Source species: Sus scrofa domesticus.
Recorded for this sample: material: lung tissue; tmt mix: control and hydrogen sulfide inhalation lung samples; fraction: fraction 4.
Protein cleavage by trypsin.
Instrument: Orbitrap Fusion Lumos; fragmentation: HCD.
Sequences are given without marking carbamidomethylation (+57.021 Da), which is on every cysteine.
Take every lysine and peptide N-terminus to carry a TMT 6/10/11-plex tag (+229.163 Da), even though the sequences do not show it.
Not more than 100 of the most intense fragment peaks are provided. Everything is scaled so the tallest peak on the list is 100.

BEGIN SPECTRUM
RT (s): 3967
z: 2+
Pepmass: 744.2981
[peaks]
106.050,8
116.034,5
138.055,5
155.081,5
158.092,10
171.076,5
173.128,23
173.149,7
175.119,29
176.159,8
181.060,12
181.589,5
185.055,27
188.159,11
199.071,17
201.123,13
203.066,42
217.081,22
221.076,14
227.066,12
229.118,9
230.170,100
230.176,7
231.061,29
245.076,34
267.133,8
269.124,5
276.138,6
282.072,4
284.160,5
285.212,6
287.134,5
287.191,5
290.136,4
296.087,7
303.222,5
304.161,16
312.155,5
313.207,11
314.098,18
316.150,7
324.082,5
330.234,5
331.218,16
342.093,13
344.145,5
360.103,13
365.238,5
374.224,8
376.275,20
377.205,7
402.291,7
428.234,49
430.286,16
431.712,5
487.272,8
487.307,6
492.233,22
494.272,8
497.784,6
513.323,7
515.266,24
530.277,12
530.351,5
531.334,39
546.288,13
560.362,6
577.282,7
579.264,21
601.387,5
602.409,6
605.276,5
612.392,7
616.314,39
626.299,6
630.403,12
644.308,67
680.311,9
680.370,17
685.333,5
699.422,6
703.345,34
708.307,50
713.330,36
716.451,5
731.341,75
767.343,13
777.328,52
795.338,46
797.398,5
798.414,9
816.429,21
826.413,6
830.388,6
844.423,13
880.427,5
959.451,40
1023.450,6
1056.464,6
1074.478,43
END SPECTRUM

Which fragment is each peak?
y1+ 106.050, y2+ 221.076, b1+ 377.205, b2+ 492.233, b3+ 579.264, b4+ 708.307, b5+ 795.338, b7+ 1023.450, y2-H2O+ 203.066, b2-CH4SO+ 428.234, b3-CH4SO+ 515.266, b4-CH4SO+ 644.308, b5-CH4SO+ 731.341, b5-H2O+ 777.328, b6-CH4SO+ 844.423, b7-CH4SO+ 959.451, b8-CH4SO+ 1074.478, a4+ 680.311, a5+ 767.343, tag ion 230.170

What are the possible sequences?
M[+15.9949]DSESLDDEDS - 99%

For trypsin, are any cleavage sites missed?
It has none.

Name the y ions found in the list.
y1 and y2.